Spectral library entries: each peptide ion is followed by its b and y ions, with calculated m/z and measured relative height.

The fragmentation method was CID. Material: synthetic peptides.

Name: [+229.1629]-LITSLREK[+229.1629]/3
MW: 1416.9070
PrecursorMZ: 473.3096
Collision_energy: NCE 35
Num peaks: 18
188.642 3 y1++
253.163 7 y2++
331.213 7 y3++
343.254 21 b1+
376.276 59 y1+
387.755 14 y4++
431.271 7 y5++
456.338 31 b2+
457.305 59 b6++
481.795 10 y6++
505.318 83 y2+
521.827 21 b7++
538.337 59 y7++
557.386 21 b3+
644.418 100 b4+
661.419 3 y3+
757.502 17 b5+
774.503 3 y4+

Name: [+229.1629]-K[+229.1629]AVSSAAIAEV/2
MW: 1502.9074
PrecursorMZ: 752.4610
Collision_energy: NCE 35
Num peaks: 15
466.302 3 b5++
501.821 15 b6++
537.340 69 b7++
587.428 2 b1+
593.882 69 b8++
629.400 72 b9++
658.465 2 b2+
693.922 100 b10++
757.534 1 b3+
844.566 1 b4+
931.598 2 b5+
1002.635 3 b6+
1073.672 9 b7+
1186.756 5 b8+
1257.793 3 b9+

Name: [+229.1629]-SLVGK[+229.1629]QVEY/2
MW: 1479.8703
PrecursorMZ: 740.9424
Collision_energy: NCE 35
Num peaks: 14
317.202 10 b1+
430.286 19 b2+
472.321 14 b5++
529.355 20 b3+
536.350 54 b6++
585.884 50 b7++
586.376 17 b4+
650.405 100 b8++
895.509 5 y5+
943.634 4 b5+
952.530 35 y6+
1051.599 19 y7+
1071.693 2 b6+
1164.683 10 y8+

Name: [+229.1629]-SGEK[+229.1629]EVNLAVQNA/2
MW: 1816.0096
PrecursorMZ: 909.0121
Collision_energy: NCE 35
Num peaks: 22
332.156 2 y3+
503.266 4 b3+
544.821 4 b6++
601.843 13 b7++
657.883 3 y10++
658.385 38 b8++
693.903 87 b9++
722.404 2 y11++
729.389 7 y7+
743.438 73 b10++
750.915 1 y12++
807.467 72 b11++
828.457 4 y8+
860.524 5 b4+
864.488 100 b12++
989.567 7 b5+
1088.635 8 b6+
1202.678 6 b7+
1314.758 3 y10+
1315.762 8 b8+
1386.799 11 b9+
1485.868 16 b10+

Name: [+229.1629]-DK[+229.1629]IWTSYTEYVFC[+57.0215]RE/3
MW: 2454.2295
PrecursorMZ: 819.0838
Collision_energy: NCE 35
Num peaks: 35
304.162 2 y2+
345.197 19 b1+
351.731 11 b2++
408.273 15 b3++
464.192 5 y3+
501.721 22 y7++
551.837 25 b5++
552.245 9 y8++
595.353 28 b6++
611.261 23 y4+
633.777 2 y9++
677.293 31 y10++
702.455 14 b2+
710.329 21 y5+
727.408 25 b8++
727.816 15 y11++
791.930 90 b9++
873.392 100 y6+
877.398 3 y13++
922.995 37 b11++
996.530 7 b12++
1001.618 4 b4+
1002.435 25 y7+
1056.027 36 y14++
1076.545 5 b13++
1102.666 2 b5+
1103.483 37 y8+
1154.595 2 b14++
1189.698 3 b6+
1266.546 9 y9+
1352.761 2 b7+
1353.578 19 y10+
1454.626 14 y11+
1640.705 7 y12+
1753.789 1 y13+

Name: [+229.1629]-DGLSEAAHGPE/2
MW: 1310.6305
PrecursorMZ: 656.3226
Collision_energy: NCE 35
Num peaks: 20
245.113 11 y2+
302.135 14 y3+
345.197 6 b1+
402.219 2 b2+
439.194 22 y4+
484.228 2 y10++
505.759 37 b8++
510.231 3 y5+
515.303 5 b3+
534.270 87 b9++
581.268 6 y6+
582.796 7 b10++
602.335 4 b4+
731.377 19 b5+
797.342 2 y8+
802.414 28 b6+
873.452 100 b7+
967.448 5 y10+
1010.510 32 b8+
1067.532 17 b9+

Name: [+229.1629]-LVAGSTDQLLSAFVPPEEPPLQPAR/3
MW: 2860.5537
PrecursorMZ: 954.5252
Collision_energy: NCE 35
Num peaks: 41
343.254 7 b1+
389.732 2 y7++
442.323 3 b2+
454.253 1 y8++
471.267 3 y4+
513.360 3 b3+
567.301 3 y10++
570.381 2 b4+
584.352 2 y5+
615.828 86 y11++
657.413 5 b5+
665.362 6 y12++
681.404 5 y6+
758.461 4 b6+
774.414 3 y14++
778.457 24 y7+
817.930 18 y15++
873.488 4 b7+
874.473 3 y16++
907.500 7 y8+
931.015 4 y17++
995.044 2 y18++
1001.547 5 b8+
1036.542 4 y9+
1052.557 2 y19++
1103.081 2 y20++
1114.631 5 b9+
1133.595 6 y10+
1146.597 3 y21++
1175.108 1 y22++
1210.626 2 y23++
1227.715 4 b10+
1230.648 100 y11+
1260.161 3 y24++
1314.747 2 b11+
1329.716 5 y12+
1385.784 1 b12+
1476.785 2 y13+
1532.852 3 b13+
1631.921 30 b14+
1634.854 1 y15+

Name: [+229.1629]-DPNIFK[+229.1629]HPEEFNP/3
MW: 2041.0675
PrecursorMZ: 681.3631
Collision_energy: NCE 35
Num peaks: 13
230.114 2 y2+
345.197 22 b1+
556.293 29 b3+
587.355 34 b6++
655.885 100 b7++
669.377 5 b4+
732.320 12 y6+
768.932 10 b9++
833.454 15 b10++
849.446 27 y12++
869.379 2 y7+
906.988 17 b11++
964.009 24 b12++

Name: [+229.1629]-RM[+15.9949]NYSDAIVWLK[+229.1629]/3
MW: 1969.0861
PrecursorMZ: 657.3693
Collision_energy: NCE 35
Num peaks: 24
338.223 4 y3++
376.276 52 y1+
386.271 1 b1+
387.757 1 y4++
449.226 1 b5++
489.360 72 y2+
506.740 91 b6++
533.307 2 b2+
542.258 43 b7++
598.800 100 b8++
647.350 2 b3+
675.439 89 y3+
719.401 8 y10++
741.374 51 b10++
774.508 44 y4+
797.916 39 b11++
887.592 6 y5+
897.445 1 b5+
958.629 30 y6+
1012.472 2 b6+
1083.509 5 b7+
1160.688 1 y8+
1196.593 7 b8+
1295.661 7 b9+

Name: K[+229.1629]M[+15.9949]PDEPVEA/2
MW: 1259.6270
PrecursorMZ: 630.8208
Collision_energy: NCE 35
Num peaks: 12
219.098 2 y2+
415.219 25 y4+
423.715 2 b5++
472.241 2 b6++
505.301 22 b2+
521.776 31 b7++
544.261 3 y5+
586.297 100 b8++
717.380 3 b4+
756.341 19 y7+
846.423 34 b5+
1042.544 8 b7+

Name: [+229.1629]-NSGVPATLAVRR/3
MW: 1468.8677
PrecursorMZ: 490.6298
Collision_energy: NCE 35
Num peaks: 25
175.119 18 y1+
215.648 2 y3++
251.166 3 y4++
307.708 6 y5++
331.220 3 y2+
344.213 6 b1+
358.232 9 y6++
393.751 1 y7++
430.288 13 y3+
431.245 11 b2+
442.277 38 y8++
501.326 18 y4+
520.322 4 y10++
563.838 7 y11++
587.335 100 b4+
614.410 10 y5+
648.385 63 b11++
715.457 5 y6+
755.425 10 b6+
786.494 3 y7+
856.473 8 b7+
883.547 4 y8+
969.557 1 b8+
1040.594 1 b9+
1139.662 1 b10+

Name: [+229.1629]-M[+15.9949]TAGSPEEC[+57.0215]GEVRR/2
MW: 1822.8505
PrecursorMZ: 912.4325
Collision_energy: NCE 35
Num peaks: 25
331.220 4 y2+
377.206 4 b1+
430.288 32 y3+
478.253 4 b2+
549.290 7 b3+
616.353 4 y5+
638.291 7 y11++
673.810 25 y12++
693.344 18 b5+
724.333 7 y13++
776.383 71 y6+
790.397 4 b6+
825.377 100 b13++
905.426 14 y7+
919.439 25 b7+
1034.468 4 y8+
1048.482 54 b8+
1131.521 14 y9+
1218.553 7 y10+
1275.575 7 y11+
1346.612 7 y12+
1394.577 39 b11+
1447.659 11 y13+
1493.645 4 b12+
1649.746 61 b13+

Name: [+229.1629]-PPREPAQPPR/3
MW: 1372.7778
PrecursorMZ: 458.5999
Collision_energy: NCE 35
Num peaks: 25
175.119 16 y1+
185.116 3 y3++
272.172 6 y2+
290.692 63 b3++
327.223 5 b1+
333.190 14 y6++
355.213 65 b4++
369.224 60 y3+
397.711 1 y7++
403.740 6 b5++
424.276 5 b2+
439.258 39 b6++
475.762 4 y8++
497.283 26 y4+
503.288 100 b7++
524.288 17 y9++
551.814 25 b8++
568.320 14 y5+
580.377 3 b3+
600.340 46 b9++
665.373 100 y6+
709.419 2 b4+
794.416 16 y7+
877.509 4 b6+
1005.568 5 b7+